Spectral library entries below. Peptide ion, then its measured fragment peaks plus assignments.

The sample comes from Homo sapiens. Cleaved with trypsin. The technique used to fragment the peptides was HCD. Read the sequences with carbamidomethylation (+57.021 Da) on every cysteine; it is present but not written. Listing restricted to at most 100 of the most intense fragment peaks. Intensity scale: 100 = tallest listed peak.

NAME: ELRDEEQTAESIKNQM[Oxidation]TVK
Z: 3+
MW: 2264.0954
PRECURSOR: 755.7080
                 MZ  Relative intensity          annotation
===========================================================
           1402.634                   7
           1401.648                  12                 b12
           1373.649                   6                 a12
           1288.555                   8                 b11
           1270.549                   5             b11-H2O
           1264.640                   3                 y11
           1201.516                  11                 b10
           1193.596                   3
           1129.615                   6           y10-CH4SO
           1073.480                   7
           1072.494                  10                  b9
           1064.566                   9                  y9
           1002.459                   8
           1001.431                  12
           1000.572                   7            y9-CH4SO
            983.433                   6              b8-H2O
            948.448                  11
            926.487                   5
            900.403                  20                  b7
            886.924                   6
            864.461                  20                  y7
            813.384                   6           b14-H2O++
            800.459                  11            y7-CH4SO
            772.348                  17                  b6
            757.413                 100
            749.705                  24         prec-H2O+++
            747.366                   3
            744.031                   3
            741.341                   7
            738.362                   7
            736.364                  20                  y6
            734.373                  95       prec-CH4SO+++
            729.365                   8
            729.044                  13
            728.372                  20
            724.845                   8
            718.359                   3              y6-H2O
            712.688                  12              y18+++
            711.289                   5
            707.338                   7
            697.319                   3
            692.814                   6           b12-NH3++
            691.687                   5
            691.364                   6
            689.299                   6
            672.372                  14
            644.785                   6               b11++
            643.304                   9                  b5
            642.389                   3
            635.781                  10           b11-H2O++
            626.775                   5
            597.312                   3               y10++
            536.752                   6                b9++
            532.791                  13                y9++
            527.743                  16            b9-H2O++
            513.353                  21
            501.233                  13                b8++
            500.794                   3          y9-CH4SO++
            492.224                  20            b8-H2O++
            489.277                   6                y8++
            483.717                   6
            483.218                   3
            482.309                   3
            450.708                   6                b7++
            441.699                   3            b7-H2O++
            432.734                  10                y7++
            414.271                  27
            400.735                   6          y7-CH4SO++
            373.209                   9
            371.241                   7                  a3
            347.230                   9                  y3
            329.219                   3              y3-H2O
            288.203                   3
            283.144                   6
            272.173                   9
            251.151                   6
            246.180                  11                  y2
            243.110                   3
            217.082                   3
            215.139                   6                  a2
            212.104                   3
            201.124                   7
            201.087                   5
            185.166                   3
            175.119                  16
            173.129                   9
            173.093                   6
            147.113                  43                  y1
            141.103                   3
            136.076                  13
            130.086                  20              y1-NH3
            130.065                   3
            129.112                   3              imm(R)
            129.102                  78              y1-H2O
            129.066                   6
            120.081                  10
            112.087                   5          imm(R-NH3)
            110.072                   8
            102.055                  15                  a1
            101.071                  17              imm(Q)
P(correct): 99%

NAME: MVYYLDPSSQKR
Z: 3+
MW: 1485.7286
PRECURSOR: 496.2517
                 MZ  Relative intensity          annotation
===========================================================
           1093.538                   4
            930.500                  17                  y8
            880.405                   1
            819.401                   1
            817.417                  21                  y7
            799.396                   1
            783.426                   1
            779.372                   5
            759.886                   2
            716.451                   5
            702.389                  88                  y6
            698.444                   1
            685.361                   4              y6-NH3
            684.370                   3
            680.296                   3
            669.342                   1           y11-H2O++
            660.341                   3
            653.839                   2
            630.312                   2
            628.815                   6               y10++
            612.794                   4
            605.336                  11                  y5
            587.408                   3
            584.236                   1
            573.321                   3
            567.280                   1
            555.243                   3       internal YYLD
            551.255                   3
            547.285                   7                y9++
            518.305                   8                  y4
            510.264                   2
            506.921                   5
            486.365                   1
            474.242                   5
            465.754                   7                y8++
            460.245                   3
            436.230                   3
            433.669                   1
            426.201                   2        internal VYY
            409.213                   8                y7++
            407.238                   1
            404.704                   2
            394.180                   5                  b3
            392.181                   9        internal YLD
            373.275                   2
            351.698                  52                y6++
            345.226                   1
            342.692                   3            y6-H2O++
            327.134                  31         internal YY
            299.139                  65      internal YY-CO
            277.154                   6         internal YL
            263.139                   8         internal VY
            260.197                   6
            259.076                   6
            258.146                   1
            257.124                   1
            251.148                   2
            249.159                  16      internal YL-CO
            235.144                   8      internal VY-CO
            233.164                   7
            231.116                  23                  b2
            229.119                   4         internal LD
            223.154                   3
            215.139                   4
            215.104                   1
            213.087                   4         internal DP
            212.102                   3
            210.025                  14
            205.117                   3
            203.121                 100                  a2
            201.123                   5      internal LD-CO
            197.128                   2
            195.076                   9
            187.143                   5
            187.108                   2
            186.088                   5
            185.092                   6         internal PS
            183.113                   3
            175.119                  22                  y1
            173.128                   5
            167.082                   7     internal PS-H2O
            159.091                   1
            158.100                  44
            157.134                   1
            157.097                   3      internal PS-CO
            155.118                   3
            147.112                  12
            143.118                   5
            141.102                   1
            141.066                   4
            136.076                  96              imm(Y)
            130.086                   7
            129.102                  19
            129.067                   1
            120.081                  28
            119.049                   3
            115.087                   1
            110.072                   8
            104.053                  33              imm(M)
            102.055                   4
P(correct): 99%

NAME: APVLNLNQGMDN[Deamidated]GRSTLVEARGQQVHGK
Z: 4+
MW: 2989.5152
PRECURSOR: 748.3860
                 MZ  Relative intensity          annotation
===========================================================
           2030.315                   4
           1267.642                   4
           1192.574                  13
           1135.559                   6             b11-H2O
           1072.029                   5
           1042.513                   4               y19++
           1009.482                   5
            972.679                   5
            955.132                   4
            954.818                   4
            954.465                   4
            945.126                  13
            944.799                   6
            941.488                  31               b18++
            936.137                   5
            935.789                   5
            923.799                   6
            919.489                   5               y17++
            912.106                   6
            908.462                 100              y25+++
            907.474                   4
            903.773                   5
            902.782                  14
            902.459                   4
            889.424                   4
            884.781                   4
            875.419                   5
            874.752                   5
            874.435                   4
            873.449                   5
            872.450                   5
            870.765                  79              y24+++
            865.418                  21
            864.751                   6
            861.954                   4
            860.437                   6
            860.091                   6
            836.402                   4
            832.755                  38              y23+++
            810.899                   5
            807.415                   6
            806.757                  17
            806.434                  19
            805.385                   5
            799.384                   4
            795.061                  47              y22+++
            789.386                   6
            777.386                   4
            757.372                  11      y21+++ isotope
            757.043                   5              y21+++
            744.627                  17 prec-NH3++++ 2nd isotope
            744.375                  15 prec-NH3++++ isotope
            744.130                  12        prec-NH3++++
            739.365                   5
            738.873                   4
            731.127                  42 y27++++ 2nd isotope
            730.880                  51     y27++++ isotope
            730.627                  34             y27++++
            727.124                  13
            726.368                   4
            718.337                   4
            716.362                  23
            714.355                  14              y20+++
            708.345                   4
            696.627                   4
            681.684                   4
            648.671                  13
            617.342                   4
            613.996                   9
            613.651                   4
            613.327                   6              y17+++
            574.984                  21              y16+++
            560.811                   4
            551.304                   5
            496.316                   4
            490.774                  27                y9++
            478.267                   4              b5-NH3
            450.272                   4
            381.250                  16                  b4
            353.253                  11                  a4
            341.193                  13                  y3
            310.212                  10        internal PVL
            268.165                  44                  b3
            244.166                  15
            240.172                   5                  a3
            228.134                  15         internal LN
            204.135                  30                  y2
            200.139                  13      internal LN-CO
            197.129                  22         internal PV
            185.165                  11
            169.133                  25      internal PV-CO
            169.097                  67                  b2
            157.097                  11
            147.113                  18                  y1
            141.102                  36                  a2
            136.076                  16
            130.087                   7              y1-NH3
            129.102                  48              y1-H2O
            120.081                  15
            110.072                  16              imm(H)
P(correct): 95%

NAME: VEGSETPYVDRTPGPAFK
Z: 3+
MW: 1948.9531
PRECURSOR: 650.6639
                 MZ  Relative intensity          annotation
===========================================================
           1348.723                   2         y12 isotope
           1347.715                   2                 y12
           1057.556                   3
           1043.528                   2
            988.517                   2
            984.497                   2
            970.517                   8              y9-H2O
            968.512                   7
            925.958                  19               y17++
            917.454                   6   y17-H2O++ isotope
            916.954                   5           y17-H2O++
            873.482                   3
            861.437                 100               y16++
            852.431                   7           y16-H2O++
            832.928                   7               y15++
            802.429                   5
            789.410                   9               y14++
            786.399                   3
            725.390                  11       y13++ isotope
            724.887                  10               y13++
            674.362                  19               y12++
            671.389                  11
            644.662                   5         prec-H2O+++
            644.313                   2
            642.308                   2
            641.321                   2
            638.989                   2
            635.289                   3
            634.789                   2
            616.348                   3                  y6
            613.824                   4
            613.327                   3
            606.307                   2
            605.815                   2
            605.635                   1
            598.328                   3
            584.360                  11
            582.341                   4
            565.777                   2
            565.279                   2
            564.780                   2
            557.280                   2
            529.282                   8
            528.275                   3
            522.263                   6
            521.267                   6
            520.775                   2
            507.761                   2
            504.271                   2
            493.761                   4
            492.757                   2
            486.188                   1
            485.764                  13            y9-H2O++
            484.755                   4
            479.250                   2
            478.758                   3
            477.750                   3
            460.754                   4
            387.173                   2
            329.149                   2
            303.180                   3
            286.143                   4                  b3
            258.147                  11                  a3
            256.131                   4        internal TPG
            242.116                   2
            229.120                  35                  b2
            201.125                  30                  a2
            185.094                   2
            183.115                   2                y3++
            175.121                   2
            171.114                   8
            169.099                   5         internal PA
            157.099                   2
            143.119                   5
            141.104                   2      internal PA-CO
P(correct): 99%

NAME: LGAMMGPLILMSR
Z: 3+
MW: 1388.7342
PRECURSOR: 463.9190
                 MZ  Relative intensity          annotation
===========================================================
           1017.560                   5                  y9
            886.518                  13                  y8
            829.498                   7                  y7
            771.390                   9                  b8
            753.377                   3              b8-H2O
            743.394                   2                  a8
            732.444                  16                  y6
            724.440                  23
            667.417                   2
            658.307                   7                  b7
            640.350                   4
            640.301                   4              b7-H2O
            619.360                  54                  y5
            590.843                   3
            582.308                   4
            561.253                  17                  b6
            543.243                   4              b6-H2O
            533.260                   7                  a6
            527.265                   4
            520.349                   4
            516.231                   3
            512.291                   2
            506.276                 100                  y4
            489.251                   4              y4-NH3
            485.254                  15
            468.228                   3
            459.210                   3
            448.168                   3
            441.253                   5
            437.221                   2
            431.087                  11
            430.212                   9
            430.089                  16
            429.089                   3
            428.234                   3
            415.253                   4                y7++
            407.267                   5
            402.218                   2
            399.206                   2       internal MGPL
            393.192                  57                  y3
            391.147                   3       internal GAMM
            376.165                   7              y3-NH3
            375.181                   3              y3-H2O
            373.190                   5                  b4
            372.169                   2
            371.211                   4
            361.026                  18
            360.029                  27
            359.029                  12
            353.255                   2
            351.203                   1
            349.695                   2
            337.187                   5
            328.169                   4
            324.229                   1        internal PLI
            318.181                   8
            310.212                   3
            297.192                   5
            294.181                   9
            286.121                   3        internal MGP
            280.165                   2
            278.153                   4
            276.156                   2
            268.167                   6        internal GPL
            262.151                  17                  y2
            260.107                   6        internal GAM
            258.145                   3
            253.641                   2                y4++
            245.124                  11              y2-NH3
            242.150                  10                  b3
            227.176                   6         internal LI
            219.080                   2         internal MS
            217.137                   8
            215.085                   3
            211.144                   8         internal PL
            205.097                   6
            201.124                   2
            199.181                   7      internal LI-CO
            197.129                   3
            189.069                   2         internal MG
            183.150                   9      internal PL-CO
            177.103                  31
            175.119                  22                  y1
            171.113                  10                  b2
            169.134                   6
            167.056                   4
            159.092                   3
            158.093                   6              y1-NH3
            155.082                   5         internal GP
            147.113                  10
            143.118                   6                  a2
            136.076                   5
            130.087                   6
            129.103                   9
            127.087                   7      internal GP-CO
            120.081                  43
            115.087                   4
            112.087                   2          imm(R-NH3)
            110.072                   4
            104.053                  17              imm(M)
P(correct): 99%